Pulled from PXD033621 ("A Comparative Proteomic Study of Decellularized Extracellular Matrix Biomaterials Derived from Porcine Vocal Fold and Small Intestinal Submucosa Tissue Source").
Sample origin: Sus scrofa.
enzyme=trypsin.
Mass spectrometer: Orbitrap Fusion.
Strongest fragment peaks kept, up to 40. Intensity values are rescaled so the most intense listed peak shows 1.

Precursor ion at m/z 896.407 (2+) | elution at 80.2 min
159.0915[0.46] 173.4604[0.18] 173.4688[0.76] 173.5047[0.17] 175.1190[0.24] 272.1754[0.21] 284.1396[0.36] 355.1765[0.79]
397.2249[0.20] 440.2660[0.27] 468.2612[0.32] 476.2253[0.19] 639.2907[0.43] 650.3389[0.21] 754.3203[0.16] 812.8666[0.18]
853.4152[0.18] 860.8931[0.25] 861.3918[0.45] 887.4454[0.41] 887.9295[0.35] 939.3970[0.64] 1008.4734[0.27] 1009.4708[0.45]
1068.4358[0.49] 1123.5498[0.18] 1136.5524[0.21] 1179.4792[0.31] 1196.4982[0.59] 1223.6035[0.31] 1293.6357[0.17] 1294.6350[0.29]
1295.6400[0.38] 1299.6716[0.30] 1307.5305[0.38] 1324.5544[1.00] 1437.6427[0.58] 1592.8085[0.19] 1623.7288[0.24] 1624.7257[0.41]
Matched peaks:
m/z 175.1190: y_1 +R
m/z 476.2253: y_3 +WD
m/z 639.2907: y_4 +Y
m/z 754.3203: y_5 +D
m/z 939.3970: y_7 +GQ
m/z 1068.4358: y_8 +E
m/z 1196.4982: y_9 +Q
m/z 1324.5544: y_10 +Q
m/z 1437.6427: y_11 +I
m/z 1623.7288: y_12 +W
m/z 860.8931: y_13^2+ +P
m/z 355.1765: b_3 +APW
m/z 468.2612: b_4 +I
m/z 853.4152: b_7 +QQE
m/z 1179.4792: y_9-NH3
m/z 1307.5305: y_10-NH3
m/z 440.2660: a_4
m/z 284.1396: int. PW
m/z 397.2249: int. PWI
m/z 159.0915: immonium W
m/z 861.3918: y_13^2+ isotope
m/z 1624.7257: y_12 isotope
Peptide matches:
  APWIQQEGQDYWDR [firm, 99%]
Modified residues: none; Calculated monoisotopic mass: 1790.8012 Da; Explained intensity: 63%; Bonds covered: 11 of 13; Neutral mass: 1790.799 Da